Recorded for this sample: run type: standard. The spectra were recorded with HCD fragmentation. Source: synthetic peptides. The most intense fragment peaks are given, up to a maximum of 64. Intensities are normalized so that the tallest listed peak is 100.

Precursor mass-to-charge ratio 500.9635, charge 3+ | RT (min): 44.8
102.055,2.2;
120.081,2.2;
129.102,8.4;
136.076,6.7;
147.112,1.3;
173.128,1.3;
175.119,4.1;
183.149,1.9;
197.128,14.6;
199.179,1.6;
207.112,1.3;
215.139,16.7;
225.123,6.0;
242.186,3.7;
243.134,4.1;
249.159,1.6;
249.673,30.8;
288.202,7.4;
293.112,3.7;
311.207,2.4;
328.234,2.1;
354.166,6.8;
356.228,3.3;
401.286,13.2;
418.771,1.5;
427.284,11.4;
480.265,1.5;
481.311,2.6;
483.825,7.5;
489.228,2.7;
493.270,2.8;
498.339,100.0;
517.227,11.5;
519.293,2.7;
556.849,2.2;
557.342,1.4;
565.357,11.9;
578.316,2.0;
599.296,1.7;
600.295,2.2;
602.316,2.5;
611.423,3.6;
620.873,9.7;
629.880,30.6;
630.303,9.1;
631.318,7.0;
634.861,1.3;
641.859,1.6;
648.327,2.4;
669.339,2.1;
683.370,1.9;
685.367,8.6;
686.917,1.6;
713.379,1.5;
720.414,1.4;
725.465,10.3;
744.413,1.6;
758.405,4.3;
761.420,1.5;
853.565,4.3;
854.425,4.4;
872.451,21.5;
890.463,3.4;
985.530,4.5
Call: EIEYIKNLPILR - confident
Molecular formula: C70H117N17O19
Monoisotopic mass: 1499.8712 Da
Precursor error: -1.7 ppm
Measured neutral mass: 1499.869 Da
Order not shown by the fragments: E1-I2
Assignments: 175.12 -> y1, 288.20 -> y2, 401.29 -> y3, 498.34 -> y4, 249.67 -> y4²⁺, 611.42 -> y5, 725.47 -> y6, 853.57 -> y7, 427.28 -> y7²⁺, 483.83 -> y8²⁺, 565.36 -> y9²⁺, 629.88 -> y10²⁺, 243.13 -> b2, 648.33 -> b5, 890.46 -> b7, 481.31 -> y4-NH3, 418.77 -> y7-NH3²⁺, 556.85 -> y9-NH3²⁺, 620.87 -> y10-H2O²⁺, 225.12 -> b2-H2O, 354.17 -> b3-H2O, 517.23 -> b4-H2O, 758.41 -> b6-H2O, 872.45 -> b7-H2O, 985.53 -> b8-H2O, 493.27 -> b8-H2O²⁺, 102.06 -> a1, 215.14 -> a2, 242.19 -> internal-IK, 293.11 -> internal-EY, 356.23 -> internal-IKN, 519.29 -> internal-YIKN, 136.08 -> imm. Y